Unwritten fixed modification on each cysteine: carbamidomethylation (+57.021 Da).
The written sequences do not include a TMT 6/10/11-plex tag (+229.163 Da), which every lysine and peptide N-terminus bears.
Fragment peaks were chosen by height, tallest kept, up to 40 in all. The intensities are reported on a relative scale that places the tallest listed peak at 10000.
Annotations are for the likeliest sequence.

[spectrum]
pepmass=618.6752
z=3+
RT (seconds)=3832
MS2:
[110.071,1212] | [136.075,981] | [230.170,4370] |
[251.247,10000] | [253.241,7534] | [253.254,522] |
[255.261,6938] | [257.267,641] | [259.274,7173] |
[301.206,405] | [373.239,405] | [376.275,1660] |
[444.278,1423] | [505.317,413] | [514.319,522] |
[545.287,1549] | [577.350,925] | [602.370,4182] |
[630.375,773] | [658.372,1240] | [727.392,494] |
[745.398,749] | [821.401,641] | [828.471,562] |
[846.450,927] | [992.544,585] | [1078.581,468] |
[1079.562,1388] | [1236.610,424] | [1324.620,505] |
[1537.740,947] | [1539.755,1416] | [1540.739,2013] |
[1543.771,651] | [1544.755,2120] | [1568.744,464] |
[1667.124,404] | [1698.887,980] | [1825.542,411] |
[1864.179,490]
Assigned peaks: 376.275 -> y1, 505.317 -> y2, 602.370 -> y3, 727.392 -> y11^2, 545.287 -> b4, 658.372 -> b5, 745.398 -> b6, 846.450 -> b7, 828.471 -> y5-17, 373.239 -> a2, 630.375 -> a5, 136.075 -> Y immonium, 230.170 -> tag ion
Possible peptides:
#1 GNSGLSTYSRPEK: 0.99
Formula: C74[13C]8H134N20[15N]2O26
Error: -0.6 ppm
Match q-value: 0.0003
Protein's organism: Mytilus galloprovincialis
Residues whose order the peaks leave open: G1-N2, S3-G4, Y8-R10

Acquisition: Sample species: Mytilus galloprovincialis. Conditions of this sample: run type: fraction series; material: gills; mixed conditions: control, solvent control (acetone) and TDCPP 10 µg/L at 7 and 28 days; extract: high pH reversed-phase peptide fraction; fraction: fraction 4. The digest was prepared with trypsin. The experiment used LTQ Orbitrap Elite as its mass spectrometer.